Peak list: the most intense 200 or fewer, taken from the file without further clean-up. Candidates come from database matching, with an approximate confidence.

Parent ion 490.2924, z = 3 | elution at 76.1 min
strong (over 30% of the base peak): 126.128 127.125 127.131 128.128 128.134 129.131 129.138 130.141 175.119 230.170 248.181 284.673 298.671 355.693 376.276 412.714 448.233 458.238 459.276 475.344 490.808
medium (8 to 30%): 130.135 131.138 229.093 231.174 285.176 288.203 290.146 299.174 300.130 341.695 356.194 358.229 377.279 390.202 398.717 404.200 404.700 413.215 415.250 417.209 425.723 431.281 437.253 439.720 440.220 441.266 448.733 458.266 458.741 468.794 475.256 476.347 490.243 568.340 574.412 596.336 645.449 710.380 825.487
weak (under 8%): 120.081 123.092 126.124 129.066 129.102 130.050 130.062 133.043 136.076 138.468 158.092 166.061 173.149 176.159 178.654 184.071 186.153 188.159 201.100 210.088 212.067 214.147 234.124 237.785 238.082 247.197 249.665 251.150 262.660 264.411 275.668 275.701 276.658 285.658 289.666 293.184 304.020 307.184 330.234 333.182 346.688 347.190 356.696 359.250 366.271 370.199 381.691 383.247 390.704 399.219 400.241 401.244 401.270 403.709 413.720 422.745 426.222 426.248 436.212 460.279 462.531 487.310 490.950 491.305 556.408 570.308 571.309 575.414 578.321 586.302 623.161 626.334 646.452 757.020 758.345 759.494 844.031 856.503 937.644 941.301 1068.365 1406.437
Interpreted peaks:
y2	475.344
y1	376.276
b4²⁺	355.693
intact tag	230.170
b5²⁺	412.714
reporter	128.134
b2	459.276
reporter	129.138
reporter	127.125
reporter	127.131
reporter	129.131
reporter	126.128
b6²⁺	448.233
reporter	130.141
reporter	128.128
b3²⁺	298.671
reporter	131.138
b3	596.336
b4²⁺ iso1	356.194
reporter	130.135
b1	358.229
b5-NH3²⁺	404.200
y3	574.412
y2 iso1	476.347
y1 iso1	377.279
b5²⁺ iso1	413.215
b6-NH3²⁺	439.720
y4	645.449
b6²⁺ iso1	448.733
a3	568.340
b5-NH3²⁺ iso1	404.700
b6-NH3²⁺ iso1	440.220
a2	431.281
b2-H2O	441.266
b4	710.380
intact tag iso1	231.174
int NN	229.093
b3²⁺ iso1	299.174
int NNA	300.130
a1	330.234
b2 iso1	460.279
y4 iso1	646.452
y3 iso1	575.414
b5-H2O²⁺	403.709
b3-H2O²⁺	289.666
b5²⁺ iso2	413.720
y5	759.494
b3-H2O	578.321
y1-NH3	359.250
b4²⁺ iso2	356.696
y6-NH3	856.503
b4-H2O²⁺	346.688
int NN-CO	201.100
reporter	126.124
Best match: [+229.1629]-QTHNNAVVK[+229.1629] - 99%
Formula: C58[13C]8H111N17[15N]2O18
Error: -0.7 ppm
Bonds covered: 8 of 8
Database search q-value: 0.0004
Protein match: Hexokinase-1 (HK1, P19367)
Position in protein: 502-510
Observed mass: 1467.855 Da
Stretches of unproven order: none

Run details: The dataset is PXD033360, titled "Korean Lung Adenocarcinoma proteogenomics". The material is from Homo sapiens. The sample: material: lung tissue; clinical group: never-smoker lung adenocarcinoma without EGFR or ALK alteration; extract: tryptic peptides, high-pH reversed-phase fraction, global proteome; fraction: 18. The digestion used trypsin. Instrument used: Q Exactive. Fragmentation used: HCD.